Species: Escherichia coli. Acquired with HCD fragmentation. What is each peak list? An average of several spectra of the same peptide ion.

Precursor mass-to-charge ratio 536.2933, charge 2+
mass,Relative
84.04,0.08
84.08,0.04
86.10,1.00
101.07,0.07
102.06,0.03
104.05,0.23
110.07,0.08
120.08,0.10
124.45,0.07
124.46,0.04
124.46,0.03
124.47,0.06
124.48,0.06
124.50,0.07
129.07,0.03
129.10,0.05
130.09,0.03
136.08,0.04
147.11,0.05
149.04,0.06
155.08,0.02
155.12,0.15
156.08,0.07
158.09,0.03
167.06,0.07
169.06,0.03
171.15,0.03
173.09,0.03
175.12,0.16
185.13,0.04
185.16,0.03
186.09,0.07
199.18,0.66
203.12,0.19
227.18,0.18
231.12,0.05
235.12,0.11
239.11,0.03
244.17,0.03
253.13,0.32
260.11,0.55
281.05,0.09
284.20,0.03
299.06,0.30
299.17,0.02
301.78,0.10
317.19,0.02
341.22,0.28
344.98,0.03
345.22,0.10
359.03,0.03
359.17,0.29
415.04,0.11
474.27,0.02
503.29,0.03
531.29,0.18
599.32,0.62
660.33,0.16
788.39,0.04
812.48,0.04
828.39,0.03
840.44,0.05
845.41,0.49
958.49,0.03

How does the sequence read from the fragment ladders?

Precursor m/z 536.2933, charge 2+, neutral mass 1070.572 Da.

y ions read from the C-terminal end; the starting point is water plus a proton (19.018):
y1 175.12: +156.10 = R
y3 345.22: +170.10 = tentatively A + V, or G + L/I, order unknown
y4 474.27: +129.05 = E
y5 531.29: +57.02 = G
y6 660.33: +129.04 = E
y7 788.39: +128.06 = Q
y8 845.41: +57.02 = G
y9 958.49: +113.08 = L/I
Final y -> MH+: 113.09 = L/I

For the b series, read from the N-terminus and start from a proton (1.007):
b2 227.18: +226.17 = perhaps L/I + L/I
b3 284.20: +57.02 = G

From these steps alone: LLGQEGE[170.10]R. Read L as L or I.

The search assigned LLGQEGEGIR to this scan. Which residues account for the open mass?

Gap 170.10 -> GI (170.106)
Total: 1070.572 Da calculated, 1070.572 Da from the precursor.

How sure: high
Peak assignments: 84.04 is imm E-H2O | 86.10 is imm L/I | 101.07 is imm Q | 102.06 is imm E | 158.09 is y1-NH3+ | 175.12 is y1+ | 199.18 is a2+ | 227.18 is b2+ | 284.20 is b3+ | 299.17 is int LGQ | 345.22 is y3+ | 474.27 is y4+ | 531.29 is y5+ | 660.33 is y6+ | 788.39 is y7+ | 828.39 is y8-NH3+ | 845.41 is y8+ | 958.49 is y9+